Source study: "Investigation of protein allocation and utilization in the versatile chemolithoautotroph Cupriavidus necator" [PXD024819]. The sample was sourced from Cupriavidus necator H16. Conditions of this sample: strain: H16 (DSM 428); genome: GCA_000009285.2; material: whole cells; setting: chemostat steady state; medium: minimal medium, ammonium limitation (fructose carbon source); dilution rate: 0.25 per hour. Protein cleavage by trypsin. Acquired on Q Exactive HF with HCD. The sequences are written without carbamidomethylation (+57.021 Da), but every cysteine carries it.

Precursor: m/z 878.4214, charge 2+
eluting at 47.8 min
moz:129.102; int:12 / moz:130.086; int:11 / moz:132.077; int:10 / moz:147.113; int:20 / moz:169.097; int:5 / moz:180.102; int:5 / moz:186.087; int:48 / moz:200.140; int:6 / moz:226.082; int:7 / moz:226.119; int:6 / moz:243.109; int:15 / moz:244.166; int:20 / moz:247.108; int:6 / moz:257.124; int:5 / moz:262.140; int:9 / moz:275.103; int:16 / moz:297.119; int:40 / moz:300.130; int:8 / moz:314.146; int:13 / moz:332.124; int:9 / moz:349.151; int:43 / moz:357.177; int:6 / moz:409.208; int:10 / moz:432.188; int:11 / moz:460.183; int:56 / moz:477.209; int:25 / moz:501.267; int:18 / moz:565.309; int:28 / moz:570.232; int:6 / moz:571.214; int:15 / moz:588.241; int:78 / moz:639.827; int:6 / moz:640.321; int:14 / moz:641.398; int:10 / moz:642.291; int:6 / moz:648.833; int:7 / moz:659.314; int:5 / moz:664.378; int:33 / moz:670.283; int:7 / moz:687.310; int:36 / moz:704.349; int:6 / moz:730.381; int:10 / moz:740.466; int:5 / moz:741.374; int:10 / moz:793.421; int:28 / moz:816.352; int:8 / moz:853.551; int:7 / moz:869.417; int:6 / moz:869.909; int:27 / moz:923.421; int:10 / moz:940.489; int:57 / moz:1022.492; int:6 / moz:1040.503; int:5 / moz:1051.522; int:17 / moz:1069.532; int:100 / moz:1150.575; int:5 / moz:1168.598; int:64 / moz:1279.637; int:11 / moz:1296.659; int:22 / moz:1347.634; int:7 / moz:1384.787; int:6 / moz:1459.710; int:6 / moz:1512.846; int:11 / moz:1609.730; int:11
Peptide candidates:
1) (pyro)-QYGQQVEFEVRFDK 99%
Modified residues: cyclisation to pyroglutamate on the N-terminus | Molecular formula: C80H114N20O25 | Mass error: +1.1 ppm | Bonds covered: 12 of 13 | Source protein: Trigger factor (tig, Q0KBK5) | Species: Cupriavidus necator | Observed mass: 1754.828 Da | Residues whose order the peaks leave open: Q1-Y2
Fragment ions: 1069.532 is y8 | 588.241 is b5 | 1168.598 is y9 | 940.489 is y7 | 460.183 is b4 | 186.087 is internal-GQ | 349.151 is internal-YGQ | 687.310 is b6 | 664.378 is y5 | 565.309 is y4 | 793.421 is y6 | 869.909 is parent-NH3++ | 477.209 is internal-YGQQ | 1296.659 is y10 | 147.113 is y1 | 1051.522 is y8-H2O | 275.103 is b2 | 571.214 is b5-NH3 | 640.321 is y10-NH3++ | 314.146 is internal-GQQ | 129.102 is y1-H2O | 432.188 is a4 | 1609.730 is b13 | 1279.637 is y10-NH3 | 130.086 is y1-NH3 | 409.208 is y3 | 741.374 is y12++ | 262.140 is y2 | 332.124 is b3 | 816.352 is b7 | 648.833 is y10++ | 1347.634 is b11 | 670.283 is b6-NH3 | 639.827 is y10-H2O++ | 869.417 is parent-H2O++ | 247.108 is a2 | 357.177 is internal-QVE | 570.232 is b5-H2O | 704.349 is y11-NH3++ | 257.124 is internal-QQ | 659.314 is a6